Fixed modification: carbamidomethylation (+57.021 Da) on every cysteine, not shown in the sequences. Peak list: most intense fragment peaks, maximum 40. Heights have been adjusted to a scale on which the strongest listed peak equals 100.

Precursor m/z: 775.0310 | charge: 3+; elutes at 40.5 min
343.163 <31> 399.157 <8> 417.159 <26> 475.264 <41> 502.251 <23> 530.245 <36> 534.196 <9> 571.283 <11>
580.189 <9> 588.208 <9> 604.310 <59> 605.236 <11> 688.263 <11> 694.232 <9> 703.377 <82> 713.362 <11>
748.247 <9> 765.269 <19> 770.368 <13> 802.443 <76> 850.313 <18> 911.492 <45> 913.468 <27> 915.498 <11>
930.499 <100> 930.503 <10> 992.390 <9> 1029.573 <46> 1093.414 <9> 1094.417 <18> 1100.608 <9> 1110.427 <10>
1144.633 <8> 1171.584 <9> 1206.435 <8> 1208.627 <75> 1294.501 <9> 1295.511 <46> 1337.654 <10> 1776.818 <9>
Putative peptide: AETDICCTSANAVQVVEWAAK
P(correct): 99%
Other possibilities: n/a
Molecular formula: C97H155N27O35S2; Theoretical neutral mass: 2322.0620 Da; Matched intensity: 48%; Bonds covered: 10 of 20; Protein: Quinolinate synthase (nadA, B8H2F3); Protein positions: 162-182; Measured neutral mass: 2322.071 Da; Stretches of unproven order: A1-D4, T8-N11, W18-K21
Assigned peaks:
475.264 → y4
604.310 → y5
703.377 → y6
802.443 → y7
930.503 → y8
1029.573 → y9
1100.608 → y10
417.159 → b4
530.245 → b5
850.313 → b7
1294.501 → b12
913.468 → y8-NH3
1776.818 → y16-NH3
1206.435 → b11-NH3
502.251 → a5

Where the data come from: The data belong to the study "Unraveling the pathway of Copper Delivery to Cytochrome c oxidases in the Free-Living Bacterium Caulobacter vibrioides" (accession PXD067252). Taxonomy: Caulobacter vibrioides NA1000. Sample conditions: strain: NA1000; material: whole cells. Digestion: trypsin. The spectra were recorded on timsTOF Pro.